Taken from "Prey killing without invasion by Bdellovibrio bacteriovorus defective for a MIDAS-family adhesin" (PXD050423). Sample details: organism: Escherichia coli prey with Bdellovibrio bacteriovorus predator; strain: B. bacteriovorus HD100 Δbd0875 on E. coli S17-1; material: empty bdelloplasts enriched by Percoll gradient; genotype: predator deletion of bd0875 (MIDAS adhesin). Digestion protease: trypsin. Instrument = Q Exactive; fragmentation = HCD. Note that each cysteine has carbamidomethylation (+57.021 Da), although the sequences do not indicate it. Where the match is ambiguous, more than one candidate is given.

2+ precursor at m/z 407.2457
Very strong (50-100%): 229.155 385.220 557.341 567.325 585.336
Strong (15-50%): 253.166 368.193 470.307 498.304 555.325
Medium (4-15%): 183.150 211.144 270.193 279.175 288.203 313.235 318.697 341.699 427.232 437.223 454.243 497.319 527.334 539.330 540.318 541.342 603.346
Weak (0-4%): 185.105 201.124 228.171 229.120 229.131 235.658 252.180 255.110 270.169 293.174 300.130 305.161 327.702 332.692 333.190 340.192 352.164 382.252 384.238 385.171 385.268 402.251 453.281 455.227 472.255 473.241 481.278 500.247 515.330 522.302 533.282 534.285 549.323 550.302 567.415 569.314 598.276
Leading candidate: LRDLSPL
Estimated confidence: 90%
Molecular formula: C36H64N10O11 | Error: +1.5 ppm | Matched intensity: 77% | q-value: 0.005 | Precursor neutral mass: 812.477 Da | Specificity: one end was not made by the enzyme | Order not shown by the fragments: L1-R2
Annotated peaks: 201.124 -> int. LS, 211.144 -> y_2-H2O+, 229.120 -> int. DL, 229.155 -> y_2+, 252.180 -> b_2-H2O+, 253.166 -> b_2-NH3+, 270.193 -> b_2+, 293.174 -> b_5++, 332.692 -> b_6-H2O++, 341.699 -> b_6++, 368.193 -> b_3-NH3+, 385.220 -> b_3+, 470.307 -> a_4+, 472.255 -> int. RDLS, 481.278 -> b_4-NH3+, 498.304 -> b_4+, 557.341 -> a_5+, 567.325 -> b_5-H2O+, 585.336 -> b_5+